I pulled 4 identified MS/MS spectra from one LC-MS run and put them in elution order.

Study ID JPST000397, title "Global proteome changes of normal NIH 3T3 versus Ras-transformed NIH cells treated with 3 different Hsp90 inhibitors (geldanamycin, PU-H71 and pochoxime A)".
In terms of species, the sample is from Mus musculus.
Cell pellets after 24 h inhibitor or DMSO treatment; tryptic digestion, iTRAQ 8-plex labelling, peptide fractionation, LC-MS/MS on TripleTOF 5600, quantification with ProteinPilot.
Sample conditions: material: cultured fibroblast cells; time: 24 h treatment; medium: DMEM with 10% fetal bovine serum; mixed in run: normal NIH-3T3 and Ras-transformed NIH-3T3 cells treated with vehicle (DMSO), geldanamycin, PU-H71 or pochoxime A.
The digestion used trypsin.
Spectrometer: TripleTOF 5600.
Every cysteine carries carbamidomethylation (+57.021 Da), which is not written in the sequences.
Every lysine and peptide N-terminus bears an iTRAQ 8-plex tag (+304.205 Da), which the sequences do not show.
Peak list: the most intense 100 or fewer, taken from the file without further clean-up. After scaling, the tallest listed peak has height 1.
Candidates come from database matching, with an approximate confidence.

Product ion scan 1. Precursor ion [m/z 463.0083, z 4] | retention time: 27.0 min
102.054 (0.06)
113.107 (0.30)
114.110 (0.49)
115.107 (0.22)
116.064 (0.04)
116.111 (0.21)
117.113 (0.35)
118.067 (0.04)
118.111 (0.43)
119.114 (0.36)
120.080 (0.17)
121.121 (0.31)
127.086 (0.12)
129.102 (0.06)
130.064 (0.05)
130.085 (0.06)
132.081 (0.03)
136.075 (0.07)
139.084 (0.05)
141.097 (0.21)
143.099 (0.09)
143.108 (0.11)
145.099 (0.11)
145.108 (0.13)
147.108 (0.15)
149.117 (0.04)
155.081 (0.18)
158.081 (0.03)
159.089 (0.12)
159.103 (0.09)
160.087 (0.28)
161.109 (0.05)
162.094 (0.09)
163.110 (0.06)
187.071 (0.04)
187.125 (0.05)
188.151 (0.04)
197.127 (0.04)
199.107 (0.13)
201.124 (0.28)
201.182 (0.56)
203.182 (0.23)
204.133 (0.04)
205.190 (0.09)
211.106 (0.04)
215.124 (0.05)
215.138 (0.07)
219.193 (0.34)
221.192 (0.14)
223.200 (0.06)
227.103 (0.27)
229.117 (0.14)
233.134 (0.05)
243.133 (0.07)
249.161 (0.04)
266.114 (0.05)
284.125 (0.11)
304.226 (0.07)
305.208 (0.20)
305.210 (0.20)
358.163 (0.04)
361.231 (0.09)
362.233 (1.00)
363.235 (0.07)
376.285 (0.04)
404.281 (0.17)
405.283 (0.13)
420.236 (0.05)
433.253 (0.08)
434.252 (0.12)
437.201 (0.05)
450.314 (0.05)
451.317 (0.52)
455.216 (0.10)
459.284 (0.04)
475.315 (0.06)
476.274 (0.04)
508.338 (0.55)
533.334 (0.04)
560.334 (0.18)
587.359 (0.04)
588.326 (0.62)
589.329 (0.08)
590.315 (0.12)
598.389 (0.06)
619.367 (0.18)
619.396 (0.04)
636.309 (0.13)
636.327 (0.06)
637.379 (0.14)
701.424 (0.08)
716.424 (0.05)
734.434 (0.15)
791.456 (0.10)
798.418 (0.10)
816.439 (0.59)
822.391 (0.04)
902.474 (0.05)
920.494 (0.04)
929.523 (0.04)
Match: GPEIDIEGPEGK, almost certain, 99%
Peak annotations: imm(E) 102.054; reporter ion 113.107; reporter ion 114.110; reporter ion 115.107; reporter ion 116.111; reporter ion 117.113; reporter ion 118.111; reporter ion 119.114; reporter ion 121.121; EGP-H2O internal 266.114; EGP internal 284.125; intact tag 305.210; EID internal 358.163; b(1) 362.233; b(1) isotope 363.235; y(1) 451.317; PEID internal 455.216; b(2) 459.284; y(2) 508.338; a(3) 560.334; b(3) 588.326; b(3) isotope 589.329; y(3)-H2O 619.367; y(3) 637.379; y(4)-H2O 716.424; y(4) 734.434; y(5) 791.456; b(5)-H2O 798.418; b(5) 816.439; y(6)-H2O 902.474; y(6) 920.494; b(6) 929.523

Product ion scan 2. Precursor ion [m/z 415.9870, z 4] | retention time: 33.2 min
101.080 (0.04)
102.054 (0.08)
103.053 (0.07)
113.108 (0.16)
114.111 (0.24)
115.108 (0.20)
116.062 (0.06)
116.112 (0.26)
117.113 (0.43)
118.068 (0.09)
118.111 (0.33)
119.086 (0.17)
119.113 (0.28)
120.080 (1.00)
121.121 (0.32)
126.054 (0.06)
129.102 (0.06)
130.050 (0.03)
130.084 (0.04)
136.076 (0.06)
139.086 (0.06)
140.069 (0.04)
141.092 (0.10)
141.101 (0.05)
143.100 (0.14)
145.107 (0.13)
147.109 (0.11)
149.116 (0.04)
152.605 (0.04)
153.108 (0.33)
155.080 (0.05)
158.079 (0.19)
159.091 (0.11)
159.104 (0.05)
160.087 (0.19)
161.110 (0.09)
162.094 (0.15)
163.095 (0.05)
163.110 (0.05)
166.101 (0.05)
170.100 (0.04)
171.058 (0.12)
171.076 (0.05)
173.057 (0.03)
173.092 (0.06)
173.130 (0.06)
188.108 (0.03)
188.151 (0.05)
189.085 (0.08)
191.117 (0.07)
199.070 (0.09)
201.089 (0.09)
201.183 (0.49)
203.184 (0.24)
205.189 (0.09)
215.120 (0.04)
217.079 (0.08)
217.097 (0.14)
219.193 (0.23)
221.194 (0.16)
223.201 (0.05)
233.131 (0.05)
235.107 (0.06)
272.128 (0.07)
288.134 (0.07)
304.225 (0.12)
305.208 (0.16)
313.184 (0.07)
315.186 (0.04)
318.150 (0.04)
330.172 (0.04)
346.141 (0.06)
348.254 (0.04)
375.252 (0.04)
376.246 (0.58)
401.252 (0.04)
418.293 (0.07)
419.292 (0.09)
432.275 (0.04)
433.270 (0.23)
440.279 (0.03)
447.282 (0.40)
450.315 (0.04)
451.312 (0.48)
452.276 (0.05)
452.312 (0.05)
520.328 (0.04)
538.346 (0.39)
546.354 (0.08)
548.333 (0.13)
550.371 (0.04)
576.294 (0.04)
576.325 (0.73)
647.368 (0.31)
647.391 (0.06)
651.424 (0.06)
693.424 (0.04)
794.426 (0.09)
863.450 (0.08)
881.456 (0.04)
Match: AAEAFSELSK, almost certain, 99%
Peak annotations: imm(E) 102.054; reporter ion 113.108; reporter ion 114.111; reporter ion 115.108; reporter ion 116.112; reporter ion 117.113; reporter ion 118.111; reporter ion 119.113; reporter ion 121.121; intact tag 305.208; a(1) 348.254; b(1) 376.246; a(2) 419.292; b(2) 447.282; y(1) 451.312; y(1) isotope 452.312; y(2)-H2O 520.328; y(2) 538.346; a(3) 548.333; b(3) 576.325; b(4) 647.368; y(3) 651.424; b(5) 794.426; b(6)-H2O 863.450; b(6) 881.456

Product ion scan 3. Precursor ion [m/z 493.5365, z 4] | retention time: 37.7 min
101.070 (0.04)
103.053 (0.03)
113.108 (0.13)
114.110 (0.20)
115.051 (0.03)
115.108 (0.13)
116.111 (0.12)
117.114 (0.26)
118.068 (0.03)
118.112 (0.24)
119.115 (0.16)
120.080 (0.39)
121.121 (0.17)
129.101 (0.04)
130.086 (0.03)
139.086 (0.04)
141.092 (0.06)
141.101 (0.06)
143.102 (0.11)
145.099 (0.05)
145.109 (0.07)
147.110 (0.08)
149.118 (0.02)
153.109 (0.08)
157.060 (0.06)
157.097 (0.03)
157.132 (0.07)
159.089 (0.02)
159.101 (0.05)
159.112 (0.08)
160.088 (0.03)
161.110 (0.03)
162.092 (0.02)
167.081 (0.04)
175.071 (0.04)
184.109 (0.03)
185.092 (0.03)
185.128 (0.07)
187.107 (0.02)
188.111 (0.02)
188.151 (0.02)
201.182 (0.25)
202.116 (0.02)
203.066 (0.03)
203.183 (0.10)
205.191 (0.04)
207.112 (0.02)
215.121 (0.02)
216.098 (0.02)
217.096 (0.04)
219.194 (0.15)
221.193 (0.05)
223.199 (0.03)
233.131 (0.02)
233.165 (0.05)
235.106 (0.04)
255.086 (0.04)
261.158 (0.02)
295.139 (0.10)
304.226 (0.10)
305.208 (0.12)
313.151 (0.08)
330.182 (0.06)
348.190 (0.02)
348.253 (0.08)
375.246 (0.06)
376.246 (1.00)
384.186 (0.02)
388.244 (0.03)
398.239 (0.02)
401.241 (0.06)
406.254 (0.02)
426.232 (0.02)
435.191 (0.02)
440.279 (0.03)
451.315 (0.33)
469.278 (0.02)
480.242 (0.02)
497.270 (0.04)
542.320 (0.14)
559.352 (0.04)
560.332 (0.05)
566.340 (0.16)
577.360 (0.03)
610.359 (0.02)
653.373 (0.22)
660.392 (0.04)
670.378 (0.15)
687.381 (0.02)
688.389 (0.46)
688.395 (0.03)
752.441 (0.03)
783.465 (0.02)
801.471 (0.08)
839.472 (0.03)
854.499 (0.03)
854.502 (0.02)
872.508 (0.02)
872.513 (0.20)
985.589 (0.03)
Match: APSQLALFSVSDK, almost certain, 99%
Peak annotations: imm(Q) 101.070; reporter ion 113.108; reporter ion 114.110; reporter ion 115.108; reporter ion 116.111; reporter ion 117.114; reporter ion 118.112; reporter ion 119.115; reporter ion 121.121; PSQ-H2O internal 295.139; PSQ internal 313.151; LFS internal 348.190; a(1) 348.253; b(1) 376.246; PSQL internal 426.232; y(1) 451.315; PSQLA internal 497.270; b(3)-H2O 542.320; b(3) 560.332; y(2) 566.340; y(3) 653.373; a(4) 660.392; b(4)-H2O 670.378; b(4) 688.395; y(4) 752.441; b(5)-H2O 783.465; b(5) 801.471; y(5) 839.472; b(6)-H2O 854.502; b(6) 872.513; b(7) 985.589

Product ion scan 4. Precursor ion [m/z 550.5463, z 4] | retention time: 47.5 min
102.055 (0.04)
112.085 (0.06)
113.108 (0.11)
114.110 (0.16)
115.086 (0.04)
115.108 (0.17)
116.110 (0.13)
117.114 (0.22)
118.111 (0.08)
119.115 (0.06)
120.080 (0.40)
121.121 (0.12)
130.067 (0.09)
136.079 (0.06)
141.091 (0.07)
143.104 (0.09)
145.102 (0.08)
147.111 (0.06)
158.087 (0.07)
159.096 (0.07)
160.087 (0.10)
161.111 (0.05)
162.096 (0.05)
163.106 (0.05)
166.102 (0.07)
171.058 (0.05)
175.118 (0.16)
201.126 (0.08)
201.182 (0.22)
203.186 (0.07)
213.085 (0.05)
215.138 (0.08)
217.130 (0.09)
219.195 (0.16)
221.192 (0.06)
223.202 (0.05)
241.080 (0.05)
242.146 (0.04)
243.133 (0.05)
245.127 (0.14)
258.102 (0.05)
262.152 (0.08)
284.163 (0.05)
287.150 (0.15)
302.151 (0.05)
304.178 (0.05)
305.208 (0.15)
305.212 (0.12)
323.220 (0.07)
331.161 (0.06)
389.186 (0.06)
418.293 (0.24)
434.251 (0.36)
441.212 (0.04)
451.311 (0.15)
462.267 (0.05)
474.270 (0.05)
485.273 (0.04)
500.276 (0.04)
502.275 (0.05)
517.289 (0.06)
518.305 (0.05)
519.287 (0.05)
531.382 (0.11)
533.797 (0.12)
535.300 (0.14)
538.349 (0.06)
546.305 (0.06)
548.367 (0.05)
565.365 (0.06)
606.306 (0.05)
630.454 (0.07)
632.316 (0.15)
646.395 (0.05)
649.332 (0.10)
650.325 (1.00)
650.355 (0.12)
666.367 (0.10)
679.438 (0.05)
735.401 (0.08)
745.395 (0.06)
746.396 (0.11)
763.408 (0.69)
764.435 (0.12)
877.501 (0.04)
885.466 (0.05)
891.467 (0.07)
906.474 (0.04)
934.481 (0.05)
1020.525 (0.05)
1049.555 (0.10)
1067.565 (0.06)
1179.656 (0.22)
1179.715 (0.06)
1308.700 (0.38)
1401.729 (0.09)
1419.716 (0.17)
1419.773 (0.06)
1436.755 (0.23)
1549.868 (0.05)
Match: ETDLQELFRPFGSISR, almost certain, 99%
Peak annotations: imm(E) 102.055; imm(R-NH3) 112.085; reporter ion 113.108; reporter ion 114.110; reporter ion 115.108; reporter ion 116.110; reporter ion 117.114; reporter ion 118.111; reporter ion 119.115; reporter ion 121.121; y(1) 175.118; EL-CO internal 215.138; EL internal 243.133; y(2)-NH3 245.127; y(2) 262.152; PFG internal 302.151; FR internal 304.178; intact tag 305.212; b(1) 434.251; y(4) 462.267; y(13)+++ 517.289; y(5) 519.287; y(9)++ 533.797; b(2) 535.300; ELFR internal 546.305; b(3)-H2O 632.316; y(6)-NH3 649.332; b(3) 650.325; y(6) 666.367; b(4)-H2O 745.395; y(7)-NH3 746.396; b(4) 763.408; b(5) 891.467; b(6) 1020.525; y(9)-NH3 1049.555; y(10) 1179.656; y(11) 1308.700; b(9)-NH3 1419.716; b(9) 1436.755; y(13) 1549.868